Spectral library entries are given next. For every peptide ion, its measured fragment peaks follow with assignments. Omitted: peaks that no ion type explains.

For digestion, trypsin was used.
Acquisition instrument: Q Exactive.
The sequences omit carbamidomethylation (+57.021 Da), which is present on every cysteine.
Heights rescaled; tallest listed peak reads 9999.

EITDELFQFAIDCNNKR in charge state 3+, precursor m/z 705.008
	MZ 101.070 ab 1064 ann imm(Q)
	MZ 102.056 ab 2158 ann a1
	MZ 120.081 ab 9023 ann imm(F)
	MZ 175.120 ab 3178 ann y1
	MZ 189.087 ab 867 ann int. TD-CO
	MZ 199.071 ab 372 ann int. TD-H2O
	MZ 215.140 ab 9999 ann a2
	MZ 217.083 ab 4221 ann int. TD
	MZ 225.124 ab 1276 ann b2-H2O
	MZ 233.165 ab 1047 ann int. LF-CO
	MZ 243.135 ab 1276 ann b2
	MZ 245.078 ab 2593 ann int. DE
	MZ 261.160 ab 370 ann int. LF
	MZ 276.136 ab 2372 ann int. FQ
	MZ 326.172 ab 846 ann b3-H2O
	MZ 328.114 ab 310 ann int. TDE-H2O
	MZ 340.154 ab 343 ann int. DEL-H2O
	MZ 346.126 ab 3349 ann int. TDE
	MZ 358.161 ab 1276 ann int. DEL
	MZ 441.200 ab 341 ann b4-H2O
	MZ 459.208 ab 491 ann b4
	MZ 569.277 ab 825 ann y9^2
	MZ 691.333 ab 3518 ann y5
	MZ 789.343 ab 312 ann y6-NH3
	MZ 806.361 ab 4223 ann y6
	MZ 919.451 ab 3266 ann y7
	MZ 990.484 ab 5014 ann y8
	MZ 1137.552 ab 3523 ann y9
	MZ 1248.589 ab 2337 ann y10-NH3
	MZ 1412.665 ab 576 ann y11
Chance of being right: 99%

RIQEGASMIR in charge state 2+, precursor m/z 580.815
	MZ 104.052 ab 643 ann imm(M)
	MZ 112.087 ab 548 ann imm(R-NH3)
	MZ 158.093 ab 456 ann y1-NH3
	MZ 175.119 ab 2130 ann y1
	MZ 253.166 ab 144 ann b2-NH3
	MZ 271.176 ab 290 ann y2-NH3
	MZ 527.294 ab 141 ann b4
	MZ 634.335 ab 386 ann y6
	MZ 655.355 ab 143 ann b6
	MZ 724.378 ab 115 ann b7-H2O
	MZ 725.364 ab 292 ann b7-NH3
	MZ 742.386 ab 803 ann b7
	MZ 763.372 ab 151 ann y7
	MZ 845.429 ab 701 ann a8
	MZ 873.423 ab 974 ann b8
	MZ 891.439 ab 480 ann y8
	MZ 986.498 ab 118 ann b9
	MZ 1004.516 ab 413 ann y9
	MZ 1160.619 ab 9999 ann p
Chance of being right: 99%

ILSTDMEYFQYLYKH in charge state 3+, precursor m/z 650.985
	MZ 101.070 ab 2151 ann imm(Q)
	MZ 110.072 ab 4465 ann imm(H)
	MZ 120.081 ab 8842 ann imm(F)
	MZ 136.076 ab 6547 ann imm(Y)
	MZ 156.077 ab 9999 ann y1
	MZ 161.093 ab 417 ann int. ST-CO
	MZ 171.077 ab 3730 ann int. ST-H2O
	MZ 189.087 ab 568 ann int. ST
	MZ 199.181 ab 8983 ann a2
	MZ 201.124 ab 1052 ann int. LS
	MZ 217.082 ab 819 ann int. TD
	MZ 219.080 ab 1387 ann int. DM-CO
	MZ 227.177 ab 2156 ann b2
	MZ 233.096 ab 698 ann int. ME-CO
	MZ 247.075 ab 943 ann int. DM
	MZ 249.160 ab 941 ann int. YL-CO
	MZ 261.093 ab 1687 ann int. ME
	MZ 276.135 ab 1689 ann int. FQ
	MZ 277.156 ab 723 ann int. YL
	MZ 284.173 ab 1616 ann y2
	MZ 286.105 ab 3008 ann int. STD-H2O
	MZ 292.131 ab 460 ann int. QY
	MZ 292.166 ab 2344 ann int. YK
	MZ 304.115 ab 4294 ann int. STD
	MZ 376.118 ab 958 ann int. DME
	MZ 405.212 ab 1148 ann int. QYL
	MZ 439.197 ab 2790 ann int. YFQ
	MZ 447.235 ab 1597 ann y3
	MZ 560.320 ab 1070 ann y4
	MZ 723.382 ab 1689 ann y5
	MZ 834.416 ab 521 ann y6-NH3
	MZ 998.506 ab 1474 ann y7
	MZ 1161.569 ab 1382 ann y8
	MZ 1290.623 ab 1108 ann y9
Chance of being right: 99%

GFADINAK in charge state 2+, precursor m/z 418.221
	MZ 120.081 ab 9999 ann imm(F)
	MZ 129.103 ab 3498 ann y1-H2O
	MZ 130.086 ab 1200 ann y1-NH3
	MZ 147.113 ab 1479 ann y1
	MZ 177.102 ab 5244 ann a2
	MZ 201.122 ab 375 ann y2-NH3
	MZ 205.096 ab 771 ann b2
	MZ 218.150 ab 724 ann y2
	MZ 228.135 ab 142 ann int. IN
	MZ 315.166 ab 365 ann y3-NH3
	MZ 332.193 ab 891 ann y3
	MZ 414.197 ab 222 ann int. ADIN
	MZ 445.276 ab 286 ann y4
	MZ 560.298 ab 262 ann y5
	MZ 631.340 ab 463 ann y6
Chance of being right: 99%

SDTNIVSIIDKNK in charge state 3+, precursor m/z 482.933
	MZ 129.103 ab 9999 ann y1-H2O
	MZ 131.082 ab 783 ann y2^2
	MZ 147.113 ab 2495 ann y1
	MZ 175.072 ab 4499 ann a2
	MZ 203.066 ab 4365 ann b2
	MZ 244.130 ab 2964 ann y2-NH3
	MZ 261.156 ab 3532 ann y2
	MZ 286.105 ab 725 ann b3-H2O
	MZ 329.181 ab 757 ann int. TNI
	MZ 389.249 ab 2328 ann y3
	MZ 400.142 ab 917 ann b4-H2O
	MZ 418.153 ab 574 ann b4
	MZ 504.279 ab 3640 ann y4
	MZ 531.245 ab 605 ann b5
	MZ 617.362 ab 3493 ann y5
	MZ 730.446 ab 685 ann y6
	MZ 817.472 ab 5390 ann y7
	MZ 916.545 ab 2346 ann y8
Chance of being right: 99%

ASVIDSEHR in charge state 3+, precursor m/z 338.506
	MZ 102.055 ab 402 ann imm(E)
	MZ 110.072 ab 3755 ann imm(H)
	MZ 131.082 ab 2286 ann a2
	MZ 159.076 ab 959 ann b2
	MZ 159.113 ab 8466 ann int. SV-CO
	MZ 169.098 ab 323 ann int. SV-H2O
	MZ 175.119 ab 4807 ann y1
	MZ 187.108 ab 1243 ann int. SV
	MZ 201.123 ab 634 ann int. ID-CO
	MZ 229.119 ab 402 ann int. ID
	MZ 295.152 ab 539 ann y2-NH3
	MZ 312.178 ab 4851 ann y2
	MZ 322.144 ab 333 ann y5^2
	MZ 441.222 ab 407 ann y3
	MZ 528.253 ab 6201 ann y4
	MZ 625.266 ab 525 ann y5-H2O
	MZ 626.248 ab 630 ann y5-NH3
	MZ 643.281 ab 9999 ann y5
	MZ 756.364 ab 2634 ann y6
Chance of being right: 99%